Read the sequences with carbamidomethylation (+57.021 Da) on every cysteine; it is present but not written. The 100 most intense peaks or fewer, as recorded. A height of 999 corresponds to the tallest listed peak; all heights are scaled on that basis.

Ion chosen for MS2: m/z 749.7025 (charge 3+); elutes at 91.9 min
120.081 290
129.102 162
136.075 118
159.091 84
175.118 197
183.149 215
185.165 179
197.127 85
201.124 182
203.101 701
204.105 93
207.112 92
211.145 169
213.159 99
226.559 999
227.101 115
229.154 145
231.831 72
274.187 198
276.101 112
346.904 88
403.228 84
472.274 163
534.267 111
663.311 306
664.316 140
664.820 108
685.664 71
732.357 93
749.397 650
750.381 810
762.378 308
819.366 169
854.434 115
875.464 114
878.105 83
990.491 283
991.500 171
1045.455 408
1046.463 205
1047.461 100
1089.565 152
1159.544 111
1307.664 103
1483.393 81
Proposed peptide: KVDM[Oxidation]VDDPELVDLVEMEVR
Certainty: almost certain
Modified residues: oxidation on M4
Calculated monoisotopic mass: 2246.0810 Da
Intensity explained: 32%
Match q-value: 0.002
From protein: Elongation factor Tu (tuf, A0ABX5QRM1)
Protein positions: 137-155
Residues the ladder does not order: K1-E9
Annotation: 175.118 y1 | 274.187 y2 | 403.228 y3 | 534.267 y4 | 663.311 y5 | 762.378 y6 | 875.464 y7 | 990.491 y8 | 1089.565 y9 | 1045.455 b9 | 211.145 b2-NH3 | 664.316 y5 M+1 | 991.500 y8 M+1 | 1046.463 b9 M+1 | 1047.461 b9 M+2

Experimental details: Sample organism: Fervidobacterium changbaicum. Sample details: strain: CBS-1; genome: CP026721. Digested with trypsin. Instrument: Orbitrap Exploris 480.